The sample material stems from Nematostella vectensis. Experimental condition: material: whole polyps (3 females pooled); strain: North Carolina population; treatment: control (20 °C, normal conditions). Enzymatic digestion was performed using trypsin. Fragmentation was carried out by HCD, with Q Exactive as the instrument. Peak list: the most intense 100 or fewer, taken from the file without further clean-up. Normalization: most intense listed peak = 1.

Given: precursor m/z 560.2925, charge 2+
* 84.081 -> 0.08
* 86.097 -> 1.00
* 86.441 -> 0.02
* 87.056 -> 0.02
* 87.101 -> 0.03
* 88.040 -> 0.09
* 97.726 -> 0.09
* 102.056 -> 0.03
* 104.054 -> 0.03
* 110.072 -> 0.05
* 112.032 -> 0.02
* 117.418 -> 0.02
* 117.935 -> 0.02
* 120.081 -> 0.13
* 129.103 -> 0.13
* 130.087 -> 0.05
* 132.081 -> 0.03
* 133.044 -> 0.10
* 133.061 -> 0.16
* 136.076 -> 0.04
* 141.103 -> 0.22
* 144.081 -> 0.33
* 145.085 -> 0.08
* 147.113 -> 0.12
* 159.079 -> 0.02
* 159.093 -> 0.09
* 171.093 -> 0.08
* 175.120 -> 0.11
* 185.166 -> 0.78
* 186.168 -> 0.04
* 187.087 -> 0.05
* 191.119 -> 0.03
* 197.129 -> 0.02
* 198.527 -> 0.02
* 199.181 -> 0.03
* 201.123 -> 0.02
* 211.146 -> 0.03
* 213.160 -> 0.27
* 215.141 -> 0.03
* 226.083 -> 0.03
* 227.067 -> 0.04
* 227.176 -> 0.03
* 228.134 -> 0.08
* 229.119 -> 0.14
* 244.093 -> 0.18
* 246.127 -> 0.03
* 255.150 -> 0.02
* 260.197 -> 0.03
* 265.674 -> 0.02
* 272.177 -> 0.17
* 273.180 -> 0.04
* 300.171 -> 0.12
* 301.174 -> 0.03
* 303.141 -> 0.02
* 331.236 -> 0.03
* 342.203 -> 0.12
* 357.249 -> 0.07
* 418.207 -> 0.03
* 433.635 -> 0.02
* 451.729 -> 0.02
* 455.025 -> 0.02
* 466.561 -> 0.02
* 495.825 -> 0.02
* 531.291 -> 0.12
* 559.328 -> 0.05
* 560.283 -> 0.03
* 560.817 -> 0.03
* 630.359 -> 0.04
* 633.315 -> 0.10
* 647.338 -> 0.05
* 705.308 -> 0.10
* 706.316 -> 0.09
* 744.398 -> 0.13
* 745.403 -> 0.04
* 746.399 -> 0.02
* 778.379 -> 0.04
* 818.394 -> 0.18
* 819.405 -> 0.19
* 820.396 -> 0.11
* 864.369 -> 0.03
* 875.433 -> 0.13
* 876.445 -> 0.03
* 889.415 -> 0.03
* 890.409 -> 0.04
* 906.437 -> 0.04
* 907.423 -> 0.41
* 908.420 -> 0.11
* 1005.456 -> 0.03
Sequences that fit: {"LVEMNSDALK": "near certain"}
PTMs: none | Calculated monoisotopic mass: 1118.5642 Da | Precursor mass error: +5.6 ppm | Bond coverage: 6 of 9 | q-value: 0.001 | Neutral mass: 1118.570 Da
Fragment annotation: 147.113 y1; 260.197 y2; 331.236 y3; 647.338 y6; 778.379 y7; 907.423 y8; 213.160 b2; 342.203 b3; 129.103 y1-H2O; 130.087 y1-NH3; 889.415 y8-H2O; 185.166 a2; 201.123 internal VE-CO; 229.119 internal VE; 84.081 immonium K-NH3; 86.097 immonium L/I; 87.056 immonium N; 88.040 immonium D; 102.056 immonium E; 104.054 immonium M; 87.101 immonium L/I isotope; 186.168 a2 isotope; 908.420 y8 isotope